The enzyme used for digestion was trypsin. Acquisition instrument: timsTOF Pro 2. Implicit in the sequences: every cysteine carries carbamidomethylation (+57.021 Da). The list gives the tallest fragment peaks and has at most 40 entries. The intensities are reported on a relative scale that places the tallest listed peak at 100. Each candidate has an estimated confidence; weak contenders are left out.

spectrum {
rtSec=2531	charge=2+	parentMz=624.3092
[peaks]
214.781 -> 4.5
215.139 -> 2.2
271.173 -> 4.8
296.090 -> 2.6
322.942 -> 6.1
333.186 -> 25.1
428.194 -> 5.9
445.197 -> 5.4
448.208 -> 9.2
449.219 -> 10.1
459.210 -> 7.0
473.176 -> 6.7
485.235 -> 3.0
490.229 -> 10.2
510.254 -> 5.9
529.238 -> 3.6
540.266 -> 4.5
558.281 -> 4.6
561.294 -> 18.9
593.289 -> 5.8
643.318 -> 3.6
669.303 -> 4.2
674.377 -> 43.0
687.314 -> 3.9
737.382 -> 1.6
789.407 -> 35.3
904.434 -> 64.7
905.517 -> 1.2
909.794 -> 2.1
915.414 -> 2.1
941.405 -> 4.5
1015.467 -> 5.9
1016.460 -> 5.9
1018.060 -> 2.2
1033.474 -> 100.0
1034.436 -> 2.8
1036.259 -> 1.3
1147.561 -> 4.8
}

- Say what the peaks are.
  [(215.139, "b(2)"), (333.186, "y(3)"), (448.208, "y(4)"), (459.210, "b(4)"), (561.294, "y(5)"), (669.303, "b(6)-H2O"), (674.377, "y(6)"), (687.314, "b(6)"), (789.407, "y(7)"), (904.434, "y(8)"), (915.414, "b(8)"), (1015.467, "y(9)-H2O"), (1016.460, "y(9)-NH3"), (1033.474, "y(9)")]

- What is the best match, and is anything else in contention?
  * TLEDDIIDSAR (0.99)

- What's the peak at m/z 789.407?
  Identity of m/z 789.407: y(7) - the last 7 residues (DIIDSAR), charge 1+.

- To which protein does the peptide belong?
  Ribonuclease J (RNJ, Q84W56), residues 720 to 730; number of other genes with the same peptide: 1.

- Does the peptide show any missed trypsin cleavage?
  No site was missed.